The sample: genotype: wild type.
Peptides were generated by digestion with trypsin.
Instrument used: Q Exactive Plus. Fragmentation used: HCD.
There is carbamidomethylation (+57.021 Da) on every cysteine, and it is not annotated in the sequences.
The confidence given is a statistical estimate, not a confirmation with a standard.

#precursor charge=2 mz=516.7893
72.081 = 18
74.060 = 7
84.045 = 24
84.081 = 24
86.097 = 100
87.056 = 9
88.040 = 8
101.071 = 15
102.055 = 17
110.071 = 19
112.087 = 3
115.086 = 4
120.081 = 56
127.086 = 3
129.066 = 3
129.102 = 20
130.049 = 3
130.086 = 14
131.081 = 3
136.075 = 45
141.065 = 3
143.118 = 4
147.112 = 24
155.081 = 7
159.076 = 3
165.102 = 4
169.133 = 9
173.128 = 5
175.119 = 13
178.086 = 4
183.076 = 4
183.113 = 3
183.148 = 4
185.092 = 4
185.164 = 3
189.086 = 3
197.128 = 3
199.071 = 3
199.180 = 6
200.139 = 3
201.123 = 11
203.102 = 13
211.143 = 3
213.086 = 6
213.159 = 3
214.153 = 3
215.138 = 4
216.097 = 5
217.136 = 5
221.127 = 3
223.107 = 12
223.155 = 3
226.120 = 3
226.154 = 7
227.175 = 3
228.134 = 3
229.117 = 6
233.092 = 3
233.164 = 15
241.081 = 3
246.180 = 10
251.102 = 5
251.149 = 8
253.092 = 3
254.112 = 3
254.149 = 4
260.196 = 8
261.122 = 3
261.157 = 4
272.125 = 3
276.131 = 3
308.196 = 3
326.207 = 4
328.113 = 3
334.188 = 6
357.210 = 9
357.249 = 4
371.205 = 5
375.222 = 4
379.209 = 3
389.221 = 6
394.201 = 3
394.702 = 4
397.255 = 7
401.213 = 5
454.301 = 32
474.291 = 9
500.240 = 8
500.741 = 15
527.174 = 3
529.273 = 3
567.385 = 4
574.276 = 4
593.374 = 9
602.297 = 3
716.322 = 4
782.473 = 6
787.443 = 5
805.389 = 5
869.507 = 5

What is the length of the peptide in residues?
9 residues in total.

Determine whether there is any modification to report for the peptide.
Negative.

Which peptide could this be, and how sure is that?
YSSQLPPLK
Match confidence: firm
Lower-ranked matches: none close

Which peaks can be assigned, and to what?
m/z 84.045: immonium Q-NH3
m/z 84.081: immonium K-NH3
m/z 86.097: immonium L/I
m/z 101.071: immonium Q
m/z 129.102: y(1)-H2O
m/z 130.086: y(1)-NH3
m/z 136.075: immonium Y
m/z 147.112: y(1)
m/z 223.107: a(2)
m/z 233.092: b(2)-H2O
m/z 251.102: b(2)
m/z 260.196: y(2)
m/z 308.196: internal-LPP
m/z 357.249: y(3)
m/z 454.301: y(4)
m/z 567.385: y(5)
m/z 782.473: y(7)
m/z 869.507: y(8)